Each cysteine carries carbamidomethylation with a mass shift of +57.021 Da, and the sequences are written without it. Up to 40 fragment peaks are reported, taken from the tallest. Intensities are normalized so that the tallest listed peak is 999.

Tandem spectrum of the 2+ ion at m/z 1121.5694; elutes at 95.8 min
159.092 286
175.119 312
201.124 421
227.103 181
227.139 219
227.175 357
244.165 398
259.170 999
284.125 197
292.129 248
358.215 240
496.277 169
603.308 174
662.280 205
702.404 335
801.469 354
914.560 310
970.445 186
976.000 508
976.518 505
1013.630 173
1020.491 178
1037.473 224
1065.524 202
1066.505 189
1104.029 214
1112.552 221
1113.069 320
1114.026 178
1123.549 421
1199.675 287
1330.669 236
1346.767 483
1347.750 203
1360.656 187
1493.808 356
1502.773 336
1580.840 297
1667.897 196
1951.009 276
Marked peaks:
702.404: y6
801.469: y7 +V
914.560: y8 +I
1013.630: y9 +V
1199.675: y11 +DA
1346.767: y12 +F
1493.808: y13 +F
1580.840: y14 +S
1667.897: y15 +S
1951.009: y18 +GPE
976.000: y18 2+
292.129: b2 +YQ
662.280: b6
201.124: y2-NH3
1112.552: p-H2O 2+
1113.069: p-NH3 2+
227.103: int PE
284.125: int GPE
Plausible peptides:
1. YQGPESSFFDAVIVIEELAK (firm)
Modified residues: none; Calculated mass: 2241.1205 Da; Cleavages seen: 10 of 19; Protein: Short/branched chain specific acyl-CoA dehydrogenase, mitochondrial (WBGene00111958, A0A2A6BET4); Residues: 98-117; Organism: Pristionchus pacificus; Stretches of unproven order: Y1-Q2, G3-E5, D10-A11, I15-K20

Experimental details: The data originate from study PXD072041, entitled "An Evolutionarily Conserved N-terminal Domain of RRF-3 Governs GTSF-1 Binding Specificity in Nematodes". The study's record names Caenorhabditis briggsae and Pristionchus pacificus. The study tests whether the nematode GTSF-1 binds the RNA-dependent RNA polymerase RRF-3, rather than PIWI, across nematode species, and maps the binding domain. Immunoprecipitation with mass spectrometry of GTSF-1 from gravid adult lysates of C. briggsae and P. pacificus was compared with rabbit IgG control pull-downs or gtsf-1 deletion animals, with 4 biological replicates. Sample conditions: material: whole animals (gravid adults); genotype: wild type; treatment: IgG control (rabbit IgG); time: adult; extract: immunoprecipitation. Enzymatic digestion was performed using trypsin. The instrument was Q Exactive Plus, and the fragmentation method was HCD.